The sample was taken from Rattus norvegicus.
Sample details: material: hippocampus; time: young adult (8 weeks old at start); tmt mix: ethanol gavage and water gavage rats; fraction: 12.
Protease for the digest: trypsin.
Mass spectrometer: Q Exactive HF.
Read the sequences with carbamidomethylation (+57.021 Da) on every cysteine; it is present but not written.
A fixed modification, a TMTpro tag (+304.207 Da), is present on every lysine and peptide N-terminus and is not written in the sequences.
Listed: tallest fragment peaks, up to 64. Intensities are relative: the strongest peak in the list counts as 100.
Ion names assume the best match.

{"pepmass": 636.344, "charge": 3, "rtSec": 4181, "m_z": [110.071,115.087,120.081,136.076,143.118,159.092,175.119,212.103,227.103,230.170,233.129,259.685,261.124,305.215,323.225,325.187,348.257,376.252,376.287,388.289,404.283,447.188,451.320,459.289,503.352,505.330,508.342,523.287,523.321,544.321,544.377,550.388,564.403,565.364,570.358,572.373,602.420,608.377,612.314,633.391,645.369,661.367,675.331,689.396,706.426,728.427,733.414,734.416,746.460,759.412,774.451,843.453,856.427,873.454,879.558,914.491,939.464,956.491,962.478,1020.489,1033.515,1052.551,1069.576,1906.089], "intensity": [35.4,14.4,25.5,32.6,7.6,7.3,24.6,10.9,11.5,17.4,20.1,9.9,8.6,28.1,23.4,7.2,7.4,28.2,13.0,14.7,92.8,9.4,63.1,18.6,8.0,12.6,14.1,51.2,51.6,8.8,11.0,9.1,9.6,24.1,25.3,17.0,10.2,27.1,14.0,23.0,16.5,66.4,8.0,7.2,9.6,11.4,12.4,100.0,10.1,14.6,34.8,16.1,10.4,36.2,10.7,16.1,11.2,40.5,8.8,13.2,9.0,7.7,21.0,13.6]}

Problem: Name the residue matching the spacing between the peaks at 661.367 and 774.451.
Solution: The gap equals 113.084 and corresponds to leucine or isoleucine (L/I), which has a residue mass of 113.084.

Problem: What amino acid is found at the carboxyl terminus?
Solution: R, arginine.

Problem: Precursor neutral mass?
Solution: Result 1906.010 Da; calc: (m/z − 1.00728) × 3.

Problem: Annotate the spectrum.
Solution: 175.119 y1, 544.321 y4, 645.369 y5, 759.412 y6, 873.454 y7, 1020.489 y8, 404.283 b1, 661.367 b3, 774.451 b4, 856.427 y7-NH3, 956.491 y8-CH4SO, 1069.576 y9-CH4SO, 376.287 a1, 746.460 a4, 305.215 intact tag

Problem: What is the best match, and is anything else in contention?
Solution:
1. VPCILM[+15.9949]NNTQQLR (prob. 0.99)

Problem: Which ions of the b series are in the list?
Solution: b1, b3 and b4.

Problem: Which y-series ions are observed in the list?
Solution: y1, y4, y5, y6, y7 and y8.